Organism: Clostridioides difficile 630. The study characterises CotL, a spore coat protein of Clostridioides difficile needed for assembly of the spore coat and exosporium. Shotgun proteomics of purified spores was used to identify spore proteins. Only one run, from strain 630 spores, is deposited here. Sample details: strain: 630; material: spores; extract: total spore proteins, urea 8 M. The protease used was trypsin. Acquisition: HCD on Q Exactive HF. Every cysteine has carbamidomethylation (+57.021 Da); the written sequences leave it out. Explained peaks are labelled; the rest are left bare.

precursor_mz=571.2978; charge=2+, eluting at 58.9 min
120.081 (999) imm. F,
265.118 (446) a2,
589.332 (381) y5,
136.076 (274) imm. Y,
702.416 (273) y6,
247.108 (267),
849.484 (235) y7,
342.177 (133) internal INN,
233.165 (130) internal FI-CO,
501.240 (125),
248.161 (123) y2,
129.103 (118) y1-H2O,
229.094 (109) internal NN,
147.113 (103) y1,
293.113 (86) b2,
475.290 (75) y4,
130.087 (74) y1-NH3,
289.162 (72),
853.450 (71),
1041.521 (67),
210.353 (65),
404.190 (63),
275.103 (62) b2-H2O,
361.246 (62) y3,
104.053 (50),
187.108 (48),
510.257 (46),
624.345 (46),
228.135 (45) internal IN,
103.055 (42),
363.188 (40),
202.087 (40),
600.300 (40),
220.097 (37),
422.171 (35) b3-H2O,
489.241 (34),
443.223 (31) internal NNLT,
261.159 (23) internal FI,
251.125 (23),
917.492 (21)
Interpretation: EYFINNLTK
Conf.: confident, 99%
Modified residues: none | Formula: C53H80N12O16 | Theoretical neutral mass: 1140.5815 Da | Error: -0.4 ppm | Intensity explained: 76% | Cleavages seen: 7 of 8 | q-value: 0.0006 | Taxon: Clostridioides difficile | Precursor neutral mass: 1140.581 Da | Residues the ladder does not order: E1-Y2